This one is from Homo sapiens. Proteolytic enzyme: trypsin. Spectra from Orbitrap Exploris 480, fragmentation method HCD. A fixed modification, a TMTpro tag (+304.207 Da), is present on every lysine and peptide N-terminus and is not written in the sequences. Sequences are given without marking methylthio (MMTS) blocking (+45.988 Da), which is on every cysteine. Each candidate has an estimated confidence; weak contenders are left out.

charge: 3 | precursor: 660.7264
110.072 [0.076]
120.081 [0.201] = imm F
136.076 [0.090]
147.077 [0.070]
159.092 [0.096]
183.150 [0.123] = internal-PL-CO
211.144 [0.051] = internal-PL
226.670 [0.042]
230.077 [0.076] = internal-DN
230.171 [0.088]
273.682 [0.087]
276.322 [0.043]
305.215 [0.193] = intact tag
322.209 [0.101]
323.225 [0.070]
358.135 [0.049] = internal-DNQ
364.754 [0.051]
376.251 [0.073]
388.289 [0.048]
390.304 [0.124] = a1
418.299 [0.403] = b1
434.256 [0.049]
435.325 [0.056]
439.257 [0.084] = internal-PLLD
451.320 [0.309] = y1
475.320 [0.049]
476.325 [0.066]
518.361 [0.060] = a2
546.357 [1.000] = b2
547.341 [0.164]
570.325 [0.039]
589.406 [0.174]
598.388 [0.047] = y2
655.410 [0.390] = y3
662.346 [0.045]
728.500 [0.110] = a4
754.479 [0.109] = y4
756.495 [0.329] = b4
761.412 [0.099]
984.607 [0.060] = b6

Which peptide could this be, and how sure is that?
LQPLLDNQVGFK
Conf.: confident

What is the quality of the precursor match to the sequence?
Calc. m/z 660.7306, error -6.4 ppm.

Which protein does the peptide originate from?
Proteasome subunit beta type-1 (PSMB1, P20618), residues 173 to 184.